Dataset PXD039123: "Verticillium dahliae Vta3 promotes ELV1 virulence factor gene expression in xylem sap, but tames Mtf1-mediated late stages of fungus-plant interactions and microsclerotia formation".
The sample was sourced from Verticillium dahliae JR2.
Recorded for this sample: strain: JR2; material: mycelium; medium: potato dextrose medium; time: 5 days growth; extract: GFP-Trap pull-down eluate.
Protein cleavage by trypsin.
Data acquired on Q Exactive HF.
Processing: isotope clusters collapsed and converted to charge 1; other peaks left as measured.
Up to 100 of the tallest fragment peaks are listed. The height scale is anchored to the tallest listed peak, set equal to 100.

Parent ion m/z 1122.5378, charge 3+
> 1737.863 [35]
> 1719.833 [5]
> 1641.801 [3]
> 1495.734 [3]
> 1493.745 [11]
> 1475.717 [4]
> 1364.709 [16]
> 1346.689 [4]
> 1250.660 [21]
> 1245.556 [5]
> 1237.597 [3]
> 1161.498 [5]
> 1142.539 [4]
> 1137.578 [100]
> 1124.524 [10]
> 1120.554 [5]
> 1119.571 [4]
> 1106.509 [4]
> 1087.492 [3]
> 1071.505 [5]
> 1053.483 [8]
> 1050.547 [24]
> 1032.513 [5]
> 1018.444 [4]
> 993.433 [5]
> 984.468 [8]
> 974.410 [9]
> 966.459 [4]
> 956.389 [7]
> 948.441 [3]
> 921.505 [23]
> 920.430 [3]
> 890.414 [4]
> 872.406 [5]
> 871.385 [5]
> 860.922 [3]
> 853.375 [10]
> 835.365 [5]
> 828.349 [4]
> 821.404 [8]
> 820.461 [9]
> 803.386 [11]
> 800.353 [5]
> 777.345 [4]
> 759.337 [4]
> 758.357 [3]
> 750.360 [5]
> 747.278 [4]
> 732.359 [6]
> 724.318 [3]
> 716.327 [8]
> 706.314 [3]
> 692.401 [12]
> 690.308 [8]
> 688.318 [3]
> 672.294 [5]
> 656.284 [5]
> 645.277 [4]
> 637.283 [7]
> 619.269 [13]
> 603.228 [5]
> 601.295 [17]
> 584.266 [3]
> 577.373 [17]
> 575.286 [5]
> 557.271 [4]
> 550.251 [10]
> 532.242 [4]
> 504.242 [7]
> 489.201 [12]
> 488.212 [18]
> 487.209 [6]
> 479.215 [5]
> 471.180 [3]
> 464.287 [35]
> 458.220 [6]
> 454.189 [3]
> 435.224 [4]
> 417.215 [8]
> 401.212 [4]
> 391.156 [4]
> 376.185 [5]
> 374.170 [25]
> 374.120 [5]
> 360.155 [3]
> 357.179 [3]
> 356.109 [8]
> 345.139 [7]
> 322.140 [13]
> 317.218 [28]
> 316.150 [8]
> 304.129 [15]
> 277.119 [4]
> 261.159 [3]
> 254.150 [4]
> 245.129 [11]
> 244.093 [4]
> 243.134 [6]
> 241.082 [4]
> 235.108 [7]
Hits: {"AYSLDSSFLSAIEEDPFENLSETQDLFVAK": "99%"}
Modified residues: none
Precursor error: +1.2 ppm
Bonds covered: 22 of 29
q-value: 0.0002
Measured neutral mass: 3364.592 Da
Explained peaks: 317.218 y3; 464.287 y4; 577.373 y5; 692.401 y6; 820.461 y7; 921.505 y8; 1050.547 y9; 1137.578 y10; 1250.660 y11; 1364.709 y12; 1493.745 y13; 1737.863 y15; 235.108 b2; 322.140 b3; 435.224 b4; 550.251 b5; 637.283 b6; 724.318 b7; 871.385 b8; 984.468 b9; 1071.505 b10; 1142.539 b11; 1119.571 y10-H2O; 1120.554 y10-NH3; 1346.689 y12-H2O; 860.922 y15-NH3++; 304.129 b3-H2O; 417.215 b4-H2O; 532.242 b5-H2O; 619.269 b6-H2O; 853.375 b8-H2O; 966.459 b9-H2O; 1053.483 b10-H2O; 1124.524 b11-H2O; 243.134 IE internal; 244.093 EN internal; 245.129 PF internal; 261.159 FL internal; 277.119 FE internal; 316.150 SLD internal; 345.139 TQD internal; 356.109 EED-H2O internal; 357.179 ENL internal; 360.155 DPF internal; 374.120 EED internal; 374.170 PFE internal; 376.185 DLF internal; 479.215 YSLD internal; 488.212 PFEN internal; 489.201 EDPF internal; 504.242 FENL internal; 601.295 PFENL internal